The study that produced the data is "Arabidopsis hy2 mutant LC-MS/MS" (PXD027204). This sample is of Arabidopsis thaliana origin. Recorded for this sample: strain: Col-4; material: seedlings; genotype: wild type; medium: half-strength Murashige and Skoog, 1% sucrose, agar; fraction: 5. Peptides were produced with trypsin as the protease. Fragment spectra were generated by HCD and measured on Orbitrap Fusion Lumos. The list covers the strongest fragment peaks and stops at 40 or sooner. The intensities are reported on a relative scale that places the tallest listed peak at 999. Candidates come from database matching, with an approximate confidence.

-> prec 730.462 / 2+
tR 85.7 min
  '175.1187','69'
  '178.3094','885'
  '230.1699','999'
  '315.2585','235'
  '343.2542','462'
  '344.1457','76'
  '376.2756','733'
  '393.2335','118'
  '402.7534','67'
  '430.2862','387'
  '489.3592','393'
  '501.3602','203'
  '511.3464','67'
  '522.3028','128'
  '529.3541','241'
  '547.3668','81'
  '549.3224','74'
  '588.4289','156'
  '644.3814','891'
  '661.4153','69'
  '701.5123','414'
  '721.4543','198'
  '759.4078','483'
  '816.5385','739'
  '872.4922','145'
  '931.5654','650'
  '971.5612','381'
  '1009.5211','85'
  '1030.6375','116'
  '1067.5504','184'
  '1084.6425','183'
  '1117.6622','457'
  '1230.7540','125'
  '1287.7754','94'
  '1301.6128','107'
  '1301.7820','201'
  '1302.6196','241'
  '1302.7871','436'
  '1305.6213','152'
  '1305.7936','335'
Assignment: [TMT6plex]-ISVN[Deamidated]DLVIK[TMT6plex]
Assignment confidence: 0.99
Mods: a TMT 6/10/11-plex tag on the N-terminus, deamidation on N4 and a TMT 6/10/11-plex tag on K9
Monoisotopic mass: 1458.9063 Da
Bond coverage: 8 of 8
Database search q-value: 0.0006
Stretches of unproven order: none
Peak labels: y1 = 376.2756; y2 = 489.3592; y3 = 588.4289; y4 = 701.5123; y5 = 816.5385; y6 = 931.5654; y7 = 1030.6375; y8 = 1117.6622; b1 = 343.2542; b2 = 430.2862; b3 = 529.3541; b4 = 644.3814; b5 = 759.4078; b6 = 872.4922; b7 = 971.5612; b8 = 1084.6425; b3-H2O = 511.3464; a1 = 315.2585; a3 = 501.3602; parent-H2O²⁺ = 721.4543; internal-N[Deamidated]DL = 344.1457; intact tag = 230.1699